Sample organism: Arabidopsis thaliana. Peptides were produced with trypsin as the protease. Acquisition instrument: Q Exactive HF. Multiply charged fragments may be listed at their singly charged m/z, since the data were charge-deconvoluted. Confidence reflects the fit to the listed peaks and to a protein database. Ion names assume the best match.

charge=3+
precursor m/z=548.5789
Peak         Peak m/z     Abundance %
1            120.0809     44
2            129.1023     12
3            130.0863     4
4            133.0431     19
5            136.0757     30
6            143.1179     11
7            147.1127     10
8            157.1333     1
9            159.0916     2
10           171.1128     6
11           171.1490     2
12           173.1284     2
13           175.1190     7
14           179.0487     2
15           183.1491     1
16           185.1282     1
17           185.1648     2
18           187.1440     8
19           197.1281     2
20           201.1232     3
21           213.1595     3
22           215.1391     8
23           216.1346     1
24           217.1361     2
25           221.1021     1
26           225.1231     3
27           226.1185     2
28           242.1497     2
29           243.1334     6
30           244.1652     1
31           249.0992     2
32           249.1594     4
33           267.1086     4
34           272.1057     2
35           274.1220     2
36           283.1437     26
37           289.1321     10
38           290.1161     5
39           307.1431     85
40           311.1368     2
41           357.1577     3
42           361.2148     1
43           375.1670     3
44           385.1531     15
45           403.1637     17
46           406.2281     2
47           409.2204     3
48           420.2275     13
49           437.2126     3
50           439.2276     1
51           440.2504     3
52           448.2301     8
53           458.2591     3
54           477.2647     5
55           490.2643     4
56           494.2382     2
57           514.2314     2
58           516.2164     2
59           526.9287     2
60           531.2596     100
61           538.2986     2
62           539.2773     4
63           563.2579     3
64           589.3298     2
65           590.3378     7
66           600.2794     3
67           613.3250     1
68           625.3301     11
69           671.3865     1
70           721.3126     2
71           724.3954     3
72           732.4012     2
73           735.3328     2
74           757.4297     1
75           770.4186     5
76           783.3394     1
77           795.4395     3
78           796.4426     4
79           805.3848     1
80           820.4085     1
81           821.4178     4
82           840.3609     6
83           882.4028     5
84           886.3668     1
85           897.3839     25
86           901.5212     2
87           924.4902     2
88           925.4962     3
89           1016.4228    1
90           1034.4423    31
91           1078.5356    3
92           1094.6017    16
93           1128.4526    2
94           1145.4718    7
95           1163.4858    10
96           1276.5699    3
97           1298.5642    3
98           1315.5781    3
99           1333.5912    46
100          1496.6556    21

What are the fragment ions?
y1 +R = 175.12 | y3 +SW = 448.23 | y4 +D = 563.26 | y6 +GY = 783.34 | y7 +G = 840.36 | y8 +G = 897.38 | y9 +H = 1034.44 | y10 +E = 1163.49 | y11 +I = 1276.57 | y12 +G = 1333.59 | y13 +Y = 1496.66 | b2 +FY = 311.14 | y10-H2O = 1145.47 | y12-H2O = 1315.58 | a2 = 283.14 | int(GIEH) = 437.21 | F immonium = 120.08 | Y immonium = 136.08 | W immonium = 159.09

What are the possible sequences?
FYGIEHGGGYDSWR, probability 99%

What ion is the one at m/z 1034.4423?
m/z 1034.4423 is labelled y9, which refers to the last 9 residues (HGGGYDSWR), charge 1+.

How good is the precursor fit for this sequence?
Calculated m/z 548.5794 implies an error of -1.0 ppm.